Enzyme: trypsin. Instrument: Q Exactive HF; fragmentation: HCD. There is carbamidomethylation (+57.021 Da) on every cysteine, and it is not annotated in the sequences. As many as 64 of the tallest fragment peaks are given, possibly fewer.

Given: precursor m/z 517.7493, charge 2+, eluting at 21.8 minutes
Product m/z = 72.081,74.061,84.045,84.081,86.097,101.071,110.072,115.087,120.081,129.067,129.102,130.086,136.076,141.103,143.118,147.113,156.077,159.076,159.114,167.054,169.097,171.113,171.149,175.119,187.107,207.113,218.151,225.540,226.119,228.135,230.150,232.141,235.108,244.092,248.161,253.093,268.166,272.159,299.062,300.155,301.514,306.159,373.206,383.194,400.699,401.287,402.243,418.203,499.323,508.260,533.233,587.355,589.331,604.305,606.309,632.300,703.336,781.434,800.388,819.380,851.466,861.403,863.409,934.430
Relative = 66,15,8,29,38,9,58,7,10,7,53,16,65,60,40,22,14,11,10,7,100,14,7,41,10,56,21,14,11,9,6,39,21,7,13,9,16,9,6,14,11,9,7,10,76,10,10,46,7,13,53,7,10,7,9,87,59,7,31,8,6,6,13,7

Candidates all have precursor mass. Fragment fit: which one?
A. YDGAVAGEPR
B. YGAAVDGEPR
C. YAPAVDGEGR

It is C, YAPAVDGEGR. Tally of matched b and y ions: 1 for A, 1 for B and 9 for C.

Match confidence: 0.99
Fragment ions: 72.081 [immonium V], 84.045 [immonium E-H2O], 136.076 [immonium Y], 141.103 [internal AP-CO], 143.118 [internal AV-CO], 169.097 [internal AP], 171.113 [internal AV], 175.119 [y1], 207.113 [a2], 232.141 [y2], 235.108 [b2], 244.092 [internal GEG], 268.166 [internal PAV], 383.194 [internal PAVD], 400.699 [y8++], 418.203 [y4], 533.233 [y5], 632.300 [y6], 703.336 [y7], 800.388 [y8]